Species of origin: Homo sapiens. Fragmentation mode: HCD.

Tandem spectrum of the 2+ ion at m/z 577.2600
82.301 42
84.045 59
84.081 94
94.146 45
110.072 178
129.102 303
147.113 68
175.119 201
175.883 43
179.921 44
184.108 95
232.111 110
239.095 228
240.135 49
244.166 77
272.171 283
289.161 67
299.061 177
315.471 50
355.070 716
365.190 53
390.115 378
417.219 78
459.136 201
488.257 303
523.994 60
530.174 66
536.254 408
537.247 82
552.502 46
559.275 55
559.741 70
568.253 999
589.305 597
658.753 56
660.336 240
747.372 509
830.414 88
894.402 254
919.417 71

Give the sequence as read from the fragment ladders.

Since the precursor at m/z 577.2600 has charge 2+, its neutral mass is 1152.505 Da.

We read the y series from the C-terminus, starting from water plus a proton (19.018):
y1 175.119: +156.101 = R
y2 289.161: +114.042 = N
y3 417.219: +128.058 = Q
y4 488.257: +71.038 = A
y5 589.305: +101.048 = T
y6 660.336: +71.031 = A
y7 747.372: +87.036 = S
y8 894.402: +147.030 = M(+15.99)
MH+ - last y ion: 259.11 = a gap that may be C(+57.02) + V, or M + Q (this step gives no order)

These singly charged ions give only part of the sequence: {259.11}M(ox)SATAQNR.

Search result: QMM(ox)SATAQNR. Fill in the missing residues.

QM accounts for the 259.11 gap (calc. 259.099).
Peptide mass: 1152.502 Da (calculated).

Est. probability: 0.99
Peak identities: y1 (175.119); y2 (289.161); y3 (417.219); y4 (488.257); y5 (589.305); y6 (660.336); y7 (747.372); y8 (894.402); y7-H2O++ (365.190); y8-CH4SO (830.414); b3-NH3 (390.115); a2 (232.111); precursor-H2O++ (568.253); imm. Q-NH3 (84.045)